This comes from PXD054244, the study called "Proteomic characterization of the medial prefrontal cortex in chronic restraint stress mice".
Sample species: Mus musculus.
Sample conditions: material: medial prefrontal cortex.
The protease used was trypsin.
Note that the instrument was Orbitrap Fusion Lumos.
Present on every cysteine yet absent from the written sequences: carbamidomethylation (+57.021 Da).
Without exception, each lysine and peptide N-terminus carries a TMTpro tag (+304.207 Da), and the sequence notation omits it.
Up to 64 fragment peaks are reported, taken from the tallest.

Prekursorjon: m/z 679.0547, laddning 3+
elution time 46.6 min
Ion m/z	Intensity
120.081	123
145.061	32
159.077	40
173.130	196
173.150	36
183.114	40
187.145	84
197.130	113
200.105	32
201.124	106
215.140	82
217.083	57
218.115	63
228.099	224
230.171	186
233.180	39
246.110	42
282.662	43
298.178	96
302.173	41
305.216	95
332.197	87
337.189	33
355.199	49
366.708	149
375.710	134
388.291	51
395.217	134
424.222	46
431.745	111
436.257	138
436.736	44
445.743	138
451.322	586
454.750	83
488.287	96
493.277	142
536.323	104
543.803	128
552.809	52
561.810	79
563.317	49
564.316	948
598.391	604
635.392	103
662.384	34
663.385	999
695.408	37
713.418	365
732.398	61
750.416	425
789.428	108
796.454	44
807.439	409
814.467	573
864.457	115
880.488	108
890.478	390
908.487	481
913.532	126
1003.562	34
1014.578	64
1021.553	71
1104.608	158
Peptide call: M(ox)LVTDLEYALDK
Confidence in the match: 0.80
Neutral mass: 2034.142 Da
Fragment annotation:
305.216 intact tag
451.322 y1
880.488 b5
913.532 y5
1104.608 b7-H2O